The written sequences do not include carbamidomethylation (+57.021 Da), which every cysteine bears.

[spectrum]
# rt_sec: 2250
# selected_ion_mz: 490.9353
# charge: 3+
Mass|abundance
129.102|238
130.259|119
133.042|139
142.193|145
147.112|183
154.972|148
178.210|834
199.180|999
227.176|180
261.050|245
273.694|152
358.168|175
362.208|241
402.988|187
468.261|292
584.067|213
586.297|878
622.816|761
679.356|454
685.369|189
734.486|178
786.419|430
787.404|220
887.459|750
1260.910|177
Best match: LLDK(+114.04)TTVSHNTK
Match probability: 99%
Formula: C62H107N19O22
Theoretical neutral mass: 1469.7838 Da
Mass error: +0.2 ppm
Share of listed intensity explained: 62%
Cleavages seen: 8 of 11
From protein: NADH-cytochrome b5 reductase 1 (CYB5R1, Q9UHQ9)
Protein positions: 51-62
Organism: Homo sapiens
Observed mass: 1469.784 Da
Residues the ladder does not order: D3-K4, S8-H9, N10-T11
Ion assignments: 129.10 = y1-H2O, 147.11 = y1, 199.18 = a2, 227.18 = b2, 362.21 = y3, 586.30 = y5, 622.82 = y10++, 679.36 = y11++, 685.37 = y6, 786.42 = y7, 887.46 = y8

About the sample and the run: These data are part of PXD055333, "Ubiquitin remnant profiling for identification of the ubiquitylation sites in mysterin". Material from Homo sapiens was analysed. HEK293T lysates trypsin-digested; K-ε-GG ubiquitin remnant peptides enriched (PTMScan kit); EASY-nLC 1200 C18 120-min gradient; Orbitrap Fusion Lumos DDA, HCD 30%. Sample conditions: strain: HEK293T; material: cells; genotype: mysterin RING finger mutant (H4014N) overexpression; extract: K-ε-GG ubiquitin remnant peptide enrichment. The digestion used trypsin. Data were collected with HCD fragmentation on Orbitrap Fusion Lumos.